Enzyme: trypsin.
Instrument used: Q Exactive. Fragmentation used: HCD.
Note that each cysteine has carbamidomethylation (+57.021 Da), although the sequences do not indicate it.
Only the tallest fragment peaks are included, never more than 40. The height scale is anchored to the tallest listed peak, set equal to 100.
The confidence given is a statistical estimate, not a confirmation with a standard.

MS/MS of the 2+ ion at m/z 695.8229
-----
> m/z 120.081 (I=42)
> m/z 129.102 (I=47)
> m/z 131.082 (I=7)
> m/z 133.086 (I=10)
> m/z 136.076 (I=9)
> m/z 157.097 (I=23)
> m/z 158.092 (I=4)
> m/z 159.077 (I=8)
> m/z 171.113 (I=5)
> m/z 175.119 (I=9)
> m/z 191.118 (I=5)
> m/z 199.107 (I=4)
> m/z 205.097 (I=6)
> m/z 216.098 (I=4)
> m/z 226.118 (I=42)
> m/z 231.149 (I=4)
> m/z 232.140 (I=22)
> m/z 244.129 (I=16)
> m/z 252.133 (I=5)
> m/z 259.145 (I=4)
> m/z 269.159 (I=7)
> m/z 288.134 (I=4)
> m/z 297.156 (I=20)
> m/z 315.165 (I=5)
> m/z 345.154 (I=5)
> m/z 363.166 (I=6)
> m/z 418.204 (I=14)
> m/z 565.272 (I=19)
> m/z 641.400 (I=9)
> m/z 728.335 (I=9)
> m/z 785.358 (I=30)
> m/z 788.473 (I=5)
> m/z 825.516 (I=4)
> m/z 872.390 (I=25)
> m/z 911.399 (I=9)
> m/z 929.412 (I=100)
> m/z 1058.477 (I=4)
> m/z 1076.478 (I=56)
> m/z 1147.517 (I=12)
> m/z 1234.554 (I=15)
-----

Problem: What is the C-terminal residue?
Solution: Arginine (R)

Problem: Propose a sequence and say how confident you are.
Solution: GVSAFGSGYFGEGR (prob. 99%)

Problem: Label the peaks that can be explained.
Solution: 120.081 imm(F) | 129.102 a2 | 131.082 int(SA-CO) | 136.076 imm(Y) | 157.097 b2 | 158.092 y1-NH3 | 159.077 int(SA) | 175.119 y1 | 205.097 int(FG) | 226.118 b3-H2O | 232.140 y2 | 244.129 b3 | 297.156 b4-H2O | 315.165 b4 | 363.166 int(SAFG) | 418.204 y4 | 565.272 y5 | 728.335 y6 | 785.358 y7 | 872.390 y8 | 911.399 y9-H2O | 929.412 y9 | 1058.477 y10-H2O | 1076.478 y10 | 1147.517 y11 | 1234.554 y12

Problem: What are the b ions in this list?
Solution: b2, b3 and b4.